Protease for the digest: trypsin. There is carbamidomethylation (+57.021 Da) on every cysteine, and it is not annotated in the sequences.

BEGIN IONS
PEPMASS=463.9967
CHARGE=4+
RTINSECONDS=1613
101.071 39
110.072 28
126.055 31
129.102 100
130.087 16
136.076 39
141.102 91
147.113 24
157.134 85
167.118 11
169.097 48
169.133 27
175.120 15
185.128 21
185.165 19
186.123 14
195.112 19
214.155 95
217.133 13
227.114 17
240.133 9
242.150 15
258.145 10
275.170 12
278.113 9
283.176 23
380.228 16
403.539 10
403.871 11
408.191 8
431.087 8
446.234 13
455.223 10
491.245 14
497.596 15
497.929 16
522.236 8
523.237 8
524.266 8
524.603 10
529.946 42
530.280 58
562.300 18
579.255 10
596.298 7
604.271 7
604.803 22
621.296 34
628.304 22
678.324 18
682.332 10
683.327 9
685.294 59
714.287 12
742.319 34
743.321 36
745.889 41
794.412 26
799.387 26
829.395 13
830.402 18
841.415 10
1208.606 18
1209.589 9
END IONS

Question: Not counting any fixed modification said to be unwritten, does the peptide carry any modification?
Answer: No, none to report.

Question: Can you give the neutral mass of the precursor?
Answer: It comes to 1851.958 Da, via (m/z − 1.00728) × 4.

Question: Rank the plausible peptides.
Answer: APPPPGKPAAQNVHSEQK (0.99)

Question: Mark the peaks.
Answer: immonium Q = 101.071, immonium H = 110.072, y1-H2O = 129.102, y1-NH3 = 130.087, a2 = 141.102, y1 = 147.113, b2 = 169.097, internal-PAA = 240.133, y2-NH3 = 258.145, y2 = 275.170, internal-PGK = 283.176, internal-PPGK = 380.228, y11+++ = 403.539, y11+++ 13C = 403.871, y12+++ = 446.234, y4 = 491.245, y14+++ = 497.596, y14+++ 13C = 497.929, y15+++ = 529.946, y15+++ 13C = 530.280, y16+++ = 562.300, y11++ = 604.803, y5 = 628.304, y14++ = 745.889, y15++ = 794.412, y7 = 841.415, y11 = 1208.606

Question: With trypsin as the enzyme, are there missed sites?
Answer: Zero.

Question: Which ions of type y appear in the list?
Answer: y1, y2, y4, y5, y7, y11, y12, y14, y15 and y16.

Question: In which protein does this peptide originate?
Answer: Protein cordon-bleu (Cobl, Q5NBX1), residues 21 to 38.

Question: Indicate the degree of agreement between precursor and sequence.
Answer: m/z (calc) = 463.9971; error = -0.8 ppm.